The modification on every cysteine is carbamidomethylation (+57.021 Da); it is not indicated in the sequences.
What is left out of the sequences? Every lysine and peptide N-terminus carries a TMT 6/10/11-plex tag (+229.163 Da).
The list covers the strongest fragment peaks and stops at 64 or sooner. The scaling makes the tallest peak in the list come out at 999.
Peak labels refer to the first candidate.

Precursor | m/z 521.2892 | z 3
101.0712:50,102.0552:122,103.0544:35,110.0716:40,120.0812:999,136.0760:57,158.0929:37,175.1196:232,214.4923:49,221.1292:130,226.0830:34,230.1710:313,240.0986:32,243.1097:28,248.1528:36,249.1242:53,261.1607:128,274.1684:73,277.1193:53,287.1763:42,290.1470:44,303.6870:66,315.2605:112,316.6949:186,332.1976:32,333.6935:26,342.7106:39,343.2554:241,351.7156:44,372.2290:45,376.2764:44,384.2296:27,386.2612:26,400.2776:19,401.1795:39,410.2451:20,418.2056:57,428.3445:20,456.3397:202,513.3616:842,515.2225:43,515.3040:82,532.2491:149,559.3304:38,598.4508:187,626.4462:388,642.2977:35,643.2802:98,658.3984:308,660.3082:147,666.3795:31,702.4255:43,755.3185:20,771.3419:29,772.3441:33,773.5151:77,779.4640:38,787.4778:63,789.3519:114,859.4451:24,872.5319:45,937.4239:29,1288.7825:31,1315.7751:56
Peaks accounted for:
| m/z | ion |
|---|---|
| 175.12 | y1 |
| 290.15 | y2 |
| 418.21 | y3 |
| 532.25 | y4 |
| 660.31 | y5 |
| 789.35 | y6 |
| 343.26 | b1 |
| 456.34 | b2 |
| 513.36 | b3 |
| 626.45 | b4 |
| 773.52 | b5 |
| 158.09 | y1-NH3 |
| 401.18 | y3-NH3 |
| 515.22 | y4-NH3 |
| 642.30 | y5-H2O |
| 643.28 | y5-NH3 |
| 771.34 | y6-H2O |
| 315.26 | a1 |
| 428.34 | a2 |
| 598.45 | a4 |
| 243.11 | int. QN |
| 249.12 | int. FE-CO |
| 261.16 | int. IF |
| 277.12 | int. FE |
| 101.07 | immonium Q |
| 102.06 | immonium E |
| 120.08 | immonium F |
| 230.17 | intact tag |
First choice: LLGIFEQNQDR
Chance of being right: 99%
Modified residues: only the fixed ones
Mass error: -0.3 ppm
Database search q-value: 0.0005
Residues the ladder does not order: none

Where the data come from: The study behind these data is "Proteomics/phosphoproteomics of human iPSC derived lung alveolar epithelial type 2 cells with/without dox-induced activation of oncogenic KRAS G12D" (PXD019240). Biological source: Homo sapiens. Experimental condition: strain: iPSC line with NKX2-1 GFP and SFTPC tdTomato reporters; material: iPSC-derived alveolar epithelial type 2 cells; genotype: doxycycline-inducible KRAS G12D in AAVS1; extract: whole proteome; tmt mix: doxycycline vs vehicle. Proteolysis: trypsin. The spectra were recorded on Q Exactive HF-X. The software merged each recognised isotope cluster into one peak at charge 1.